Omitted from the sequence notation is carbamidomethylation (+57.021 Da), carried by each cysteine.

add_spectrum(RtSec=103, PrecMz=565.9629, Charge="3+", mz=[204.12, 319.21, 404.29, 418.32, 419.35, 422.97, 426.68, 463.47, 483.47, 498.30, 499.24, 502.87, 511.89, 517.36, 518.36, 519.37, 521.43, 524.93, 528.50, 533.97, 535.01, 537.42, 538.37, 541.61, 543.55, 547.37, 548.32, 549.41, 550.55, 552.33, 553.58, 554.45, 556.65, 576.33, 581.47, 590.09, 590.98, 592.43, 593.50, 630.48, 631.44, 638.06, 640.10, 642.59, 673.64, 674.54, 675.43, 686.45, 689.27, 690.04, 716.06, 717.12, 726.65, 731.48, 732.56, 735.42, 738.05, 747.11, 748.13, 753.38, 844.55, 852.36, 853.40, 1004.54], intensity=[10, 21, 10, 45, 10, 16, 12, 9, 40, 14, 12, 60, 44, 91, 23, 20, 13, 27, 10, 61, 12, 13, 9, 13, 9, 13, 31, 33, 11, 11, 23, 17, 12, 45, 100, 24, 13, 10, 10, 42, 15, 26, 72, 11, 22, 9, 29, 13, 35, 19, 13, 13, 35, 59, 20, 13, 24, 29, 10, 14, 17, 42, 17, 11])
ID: unidentified

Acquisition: The digest was prepared with trypsin. MS instrument: LTQ Orbitrap Velos. MS2 resolution: low (0.5 m/z tolerance).